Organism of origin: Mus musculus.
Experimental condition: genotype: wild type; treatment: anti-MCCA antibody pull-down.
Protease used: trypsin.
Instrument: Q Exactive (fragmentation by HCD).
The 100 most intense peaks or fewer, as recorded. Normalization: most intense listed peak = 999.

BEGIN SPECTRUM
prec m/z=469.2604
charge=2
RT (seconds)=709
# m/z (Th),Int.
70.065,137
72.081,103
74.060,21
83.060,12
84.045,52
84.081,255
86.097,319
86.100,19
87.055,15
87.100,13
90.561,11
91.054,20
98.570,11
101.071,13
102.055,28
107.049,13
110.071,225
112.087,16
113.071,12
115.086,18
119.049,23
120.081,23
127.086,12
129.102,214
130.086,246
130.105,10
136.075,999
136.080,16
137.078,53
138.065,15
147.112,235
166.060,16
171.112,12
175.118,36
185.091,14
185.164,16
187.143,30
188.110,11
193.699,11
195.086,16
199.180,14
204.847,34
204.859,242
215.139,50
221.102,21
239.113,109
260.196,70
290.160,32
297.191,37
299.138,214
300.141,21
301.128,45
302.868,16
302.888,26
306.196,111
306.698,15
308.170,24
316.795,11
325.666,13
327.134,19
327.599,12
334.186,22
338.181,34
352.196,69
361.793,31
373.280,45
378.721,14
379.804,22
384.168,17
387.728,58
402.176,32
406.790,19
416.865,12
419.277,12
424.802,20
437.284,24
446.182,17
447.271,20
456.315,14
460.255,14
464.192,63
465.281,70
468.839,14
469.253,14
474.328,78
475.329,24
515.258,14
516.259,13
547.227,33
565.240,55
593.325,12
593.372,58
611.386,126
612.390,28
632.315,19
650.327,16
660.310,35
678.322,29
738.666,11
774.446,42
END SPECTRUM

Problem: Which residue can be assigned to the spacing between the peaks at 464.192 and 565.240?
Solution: The peaks are 101.048 apart, matching threonine (T) with residue mass 101.048.

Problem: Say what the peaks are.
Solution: 147.112 (y_1), 260.196 (y_2), 373.280 (y_3), 474.328 (y_4), 611.386 (y_5), 306.196 (y_5^2), 774.446 (y_6), 387.728 (y_6^2), 327.134 (b_2), 464.192 (b_3), 565.240 (b_4), 678.322 (b_5), 129.102 (y_1-H2O), 130.086 (y_1-NH3), 456.315 (y_4-H2O), 593.372 (y_5-H2O), 297.191 (y_5-H2O^2), 378.721 (y_6-H2O^2), 446.182 (b_3-H2O), 547.227 (b_4-H2O), 660.310 (b_5-H2O), 299.138 (a_2), 650.327 (a_5), 460.255 (prec-H2O^2), 187.143 (TL-CO internal), 215.139 (TL internal), 221.102 (HT-H2O internal), 239.113 (HT internal), 301.128 (YH internal), 334.186 (HTL-H2O internal), 352.196 (HTL internal), 384.168 (YHT-H2O internal), 402.176 (YHT internal), 465.281 (HTLI internal), 515.258 (YHTL internal), 74.060 (imm(T)), 84.081 (imm(K-NH3)), 86.097 (imm(L/I)), 110.071 (imm(H)), 136.075 (imm(Y)), 87.100 (imm(L/I) M+1), 130.105 (y_1-H2O M+1), 137.078 (imm(Y) M+1), 300.141 (a_2 M+1), 306.698 (y_5^2 M+1), 475.329 (y_4 M+1), 612.390 (y_5 M+1)

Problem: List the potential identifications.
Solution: YYHTLIK
Conf.: 0.99
Close rivals: none in contention

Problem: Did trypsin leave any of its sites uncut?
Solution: Zero missed sites.